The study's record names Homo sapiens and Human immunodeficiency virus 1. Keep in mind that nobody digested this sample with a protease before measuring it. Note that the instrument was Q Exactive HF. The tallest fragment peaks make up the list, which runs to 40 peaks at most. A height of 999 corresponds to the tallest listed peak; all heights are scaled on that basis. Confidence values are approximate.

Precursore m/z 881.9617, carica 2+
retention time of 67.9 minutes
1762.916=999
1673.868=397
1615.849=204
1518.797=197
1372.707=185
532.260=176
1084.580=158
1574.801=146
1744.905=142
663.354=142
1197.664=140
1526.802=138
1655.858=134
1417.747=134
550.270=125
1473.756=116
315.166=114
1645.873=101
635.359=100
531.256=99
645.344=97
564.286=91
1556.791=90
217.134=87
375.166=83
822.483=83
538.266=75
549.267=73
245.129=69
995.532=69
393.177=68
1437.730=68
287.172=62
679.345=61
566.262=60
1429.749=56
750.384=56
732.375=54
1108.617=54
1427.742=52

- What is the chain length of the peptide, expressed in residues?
  The peptide has 15 residues.

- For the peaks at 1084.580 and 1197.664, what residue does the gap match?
  Observed difference: 113.084. Matching residue: leucine or isoleucine (L/I). Residue mass: 113.084.

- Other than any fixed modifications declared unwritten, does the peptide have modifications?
  No, there is none to report.

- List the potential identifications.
  FPTGYIFDRFKTTVA
Estimated confidence: 99%

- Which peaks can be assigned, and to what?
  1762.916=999 prec
1673.868=397 b14
1615.849=204 y14
1518.797=197 y13
1372.707=185 b11
532.260=176 ?
1084.580=158 y9
1574.801=146 b13
1744.905=142 ?
663.354=142 ?
1197.664=140 y10
1526.802=138 ?
1655.858=134 b14-H2O
1417.747=134 y12
550.270=125 ?
1473.756=116 b12
315.166=114 ?
1645.873=101 a14
635.359=100 ?
531.256=99 ?
645.344=97 ?
564.286=91 ?
1556.791=90 b13-H2O
217.134=87 a2
375.166=83 ?
822.483=83 y7
538.266=75 a5
549.267=73 ?
245.129=69 b2
995.532=69 ?
393.177=68 ?
1437.730=68 ?
287.172=62 ?
679.345=61 b6
566.262=60 b5
1429.749=56 ?
750.384=56 ?
732.375=54 ?
1108.617=54 ?
1427.742=52 ?